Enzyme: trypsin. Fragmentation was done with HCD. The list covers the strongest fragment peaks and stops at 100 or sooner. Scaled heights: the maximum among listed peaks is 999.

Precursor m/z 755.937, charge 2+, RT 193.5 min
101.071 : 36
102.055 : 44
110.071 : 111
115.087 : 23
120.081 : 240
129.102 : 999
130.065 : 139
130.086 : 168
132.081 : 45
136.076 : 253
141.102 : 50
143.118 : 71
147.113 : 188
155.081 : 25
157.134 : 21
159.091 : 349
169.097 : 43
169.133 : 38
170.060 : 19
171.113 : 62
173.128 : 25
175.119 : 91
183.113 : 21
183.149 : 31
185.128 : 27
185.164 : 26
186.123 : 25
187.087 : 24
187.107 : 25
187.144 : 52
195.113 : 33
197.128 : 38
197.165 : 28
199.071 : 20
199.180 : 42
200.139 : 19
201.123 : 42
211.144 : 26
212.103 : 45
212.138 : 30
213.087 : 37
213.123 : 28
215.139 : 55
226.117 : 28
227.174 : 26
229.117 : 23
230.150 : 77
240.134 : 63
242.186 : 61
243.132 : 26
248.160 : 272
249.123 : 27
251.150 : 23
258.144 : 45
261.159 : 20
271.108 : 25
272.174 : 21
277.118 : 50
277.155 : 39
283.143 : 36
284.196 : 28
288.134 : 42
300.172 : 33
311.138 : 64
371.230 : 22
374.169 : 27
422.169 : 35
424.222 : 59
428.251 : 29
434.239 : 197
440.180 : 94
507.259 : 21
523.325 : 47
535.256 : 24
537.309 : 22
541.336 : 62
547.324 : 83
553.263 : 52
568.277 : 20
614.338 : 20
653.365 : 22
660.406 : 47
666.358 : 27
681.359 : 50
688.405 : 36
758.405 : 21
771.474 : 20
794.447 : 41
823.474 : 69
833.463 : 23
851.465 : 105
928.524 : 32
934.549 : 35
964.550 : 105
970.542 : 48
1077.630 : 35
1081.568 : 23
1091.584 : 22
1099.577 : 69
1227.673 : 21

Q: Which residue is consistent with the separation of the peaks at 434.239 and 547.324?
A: They sit 113.085 apart, and that matches leucine or isoleucine (L/I) (residue mass 113.084).

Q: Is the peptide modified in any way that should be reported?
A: No reportable modification.

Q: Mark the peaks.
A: 147.113 = y1 +K; 248.160 = y2 +T; 434.239 = y3 +W; 547.324 = y4 +L; 660.406 = y5 +I; 823.474 = y6 +Y; 970.542 = y7 +F; 1099.577 = y8 +E; 1227.673 = y9 +K; 614.338 = y9(2+); 171.113 = b2 +LG; 284.196 = b3 +L; 541.336 = b5 +KE; 688.405 = b6 +F; 851.465 = b7 +Y; 964.550 = b8 +I; 1077.630 = b9 +L; 129.102 = y1-H2O; 130.086 = y1-NH3; 230.150 = y2-H2O; 1081.568 = y8-H2O; 523.325 = b5-H2O; 833.463 = b7-H2O; 143.118 = a2; 199.180 = int. IL-CO; 227.174 = int. IL; 240.134 = int. KE-H2O; 242.186 = int. LK; 249.123 = int. EF-CO; 258.144 = int. KE; 272.174 = int. LW-CO; 277.118 = int. EF; 277.155 = int. YI; 283.143 = int. FY-CO; 288.134 = int. WT; 300.172 = int. LW; 311.138 = int. FY; 371.230 = int. LKE; 422.169 = int. EFY-H2O; 424.222 = int. FYI; 428.251 = int. GLKE; 440.180 = int. EFY; 537.309 = int. FYIL; 553.263 = int. EFYI; 568.277 = int. KEFY; 102.055 = imm(E); 120.081 = imm(F); 136.076 = imm(Y); 159.091 = imm(W)

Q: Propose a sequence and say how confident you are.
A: LGLKEFYILWTK
Certainty: confident, 99%

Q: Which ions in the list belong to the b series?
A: b2, b3, b5, b6, b7, b8 and b9.

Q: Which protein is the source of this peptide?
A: Calpain-2 catalytic subunit (CAPN2, P17655), residues 592 to 603.

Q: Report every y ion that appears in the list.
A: y1, y2, y3, y4, y5, y6, y7, y8 and y9.

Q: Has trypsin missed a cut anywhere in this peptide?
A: Yes, 1: after K4.